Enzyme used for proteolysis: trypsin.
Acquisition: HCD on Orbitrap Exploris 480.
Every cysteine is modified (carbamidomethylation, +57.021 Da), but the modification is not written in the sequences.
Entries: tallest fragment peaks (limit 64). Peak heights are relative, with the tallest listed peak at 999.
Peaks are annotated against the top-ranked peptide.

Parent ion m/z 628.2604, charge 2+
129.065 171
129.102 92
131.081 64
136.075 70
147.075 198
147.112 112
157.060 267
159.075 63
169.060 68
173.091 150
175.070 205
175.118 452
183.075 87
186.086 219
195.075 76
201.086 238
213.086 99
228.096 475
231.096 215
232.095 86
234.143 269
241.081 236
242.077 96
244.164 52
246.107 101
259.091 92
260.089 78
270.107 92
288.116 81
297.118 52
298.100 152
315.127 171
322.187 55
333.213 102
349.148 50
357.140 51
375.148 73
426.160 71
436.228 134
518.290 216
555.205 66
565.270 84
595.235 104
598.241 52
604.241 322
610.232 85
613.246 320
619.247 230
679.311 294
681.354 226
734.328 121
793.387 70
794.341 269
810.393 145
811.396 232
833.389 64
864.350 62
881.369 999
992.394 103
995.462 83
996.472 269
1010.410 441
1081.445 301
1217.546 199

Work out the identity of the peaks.
internal SA-CO: 131.08
a2+: 147.08
b2-H2O+: 157.06
internal SA: 159.08
internal AE-CO: 173.09
b2+: 175.07
y1+: 175.12
internal AE-H2O: 183.08
internal AE: 201.09
b3-H2O+: 228.10
b3+: 246.11
internal SAE-H2O: 270.11
internal SAE: 288.12
y2+: 322.19
b4-H2O+: 357.14
b4+: 375.15
y3+: 436.23
y4+: 565.27
y5+: 679.31
y6+: 794.34
y7-NH3+: 864.35
y7+: 881.37
y8-H2O+: 992.39
y8+: 1010.41
y9+: 1081.45

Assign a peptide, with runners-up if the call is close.
SSAESDNENFR (99%)

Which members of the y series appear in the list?
y1, y2, y3, y4, y5, y6, y7, y8 and y9.